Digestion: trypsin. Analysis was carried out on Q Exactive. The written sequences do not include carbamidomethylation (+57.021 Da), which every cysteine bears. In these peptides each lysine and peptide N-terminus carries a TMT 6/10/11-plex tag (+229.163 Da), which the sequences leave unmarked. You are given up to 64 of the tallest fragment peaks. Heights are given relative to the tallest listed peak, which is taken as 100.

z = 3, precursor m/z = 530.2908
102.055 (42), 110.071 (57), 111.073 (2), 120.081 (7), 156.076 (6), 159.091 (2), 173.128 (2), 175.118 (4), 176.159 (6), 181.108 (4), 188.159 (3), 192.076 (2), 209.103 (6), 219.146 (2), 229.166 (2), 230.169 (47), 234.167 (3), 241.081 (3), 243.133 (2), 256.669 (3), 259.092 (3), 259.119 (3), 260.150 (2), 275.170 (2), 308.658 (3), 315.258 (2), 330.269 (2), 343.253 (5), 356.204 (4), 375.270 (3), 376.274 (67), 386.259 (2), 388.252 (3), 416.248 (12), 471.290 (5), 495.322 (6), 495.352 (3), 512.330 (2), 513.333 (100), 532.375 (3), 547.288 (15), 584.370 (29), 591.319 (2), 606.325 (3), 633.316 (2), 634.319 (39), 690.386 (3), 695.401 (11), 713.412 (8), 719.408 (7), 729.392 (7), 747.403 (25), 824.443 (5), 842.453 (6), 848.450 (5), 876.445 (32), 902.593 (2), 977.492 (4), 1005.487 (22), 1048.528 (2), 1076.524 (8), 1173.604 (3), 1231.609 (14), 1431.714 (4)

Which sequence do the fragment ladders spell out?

The precursor sits at m/z 530.2908 with charge 3+, so the neutral mass is 1587.851 Da.

y series, read from the C-terminus, beginning at water plus a proton (19.018):
y1 376.274: +357.256 = K(+229.16)
y2 513.333: +137.059 = H
y3 584.370: +71.037 = A
y4 713.412: +129.042 = E
y5 842.453: +129.041 = E
y? 1173.604: +331.151 = an unassigned stretch
From the final y ion to the full peptide (MH+): 415.25 = W with the terminal +229.16

We read the b series from the N-terminus, starting from a proton (1.007):
b1 416.248: +415.241 = W with the terminal +229.16
b2 547.288: +131.040 = M
b3 634.319: +87.031 = S
b4 747.403: +113.084 = L/I
b5 876.445: +129.042 = E
b6 1005.487: +129.042 = E
b7 1076.524: +71.037 = A
From the end of the b ladder to the whole peptide (MH+, less water): 494.32 = a gap, perhaps H + K(+229.16)

Assigned peptide WMSLEEAHK, theoretical mass 1587.848 Da. Note that the steps do not separate L from I.

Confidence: confident
What each peak is: 513.333 y2, 376.274 y1, 110.071 immonium H, 230.169 cleaved tag, 102.055 immonium E, 634.319 b3, 876.445 b5, 584.370 y3, 747.403 b4, 1005.487 b6, 547.288 b2, 416.248 b1, 695.401 y4-H2O, 713.412 y4, 1076.524 b7, 719.408 a4, 729.392 b4-H2O, 842.453 y5, 209.103 int(AH), 495.322 y2-H2O, 824.443 y5-H2O, 848.450 a5, 977.492 a6, 181.108 int(AH-CO), 259.092 int(EE), 606.325 a3, 388.252 a1, 241.081 int(EE-H2O), 1173.604 y8, 243.133 int(LE), 111.073 immonium H 13C, 1048.528 a7, 159.091 immonium W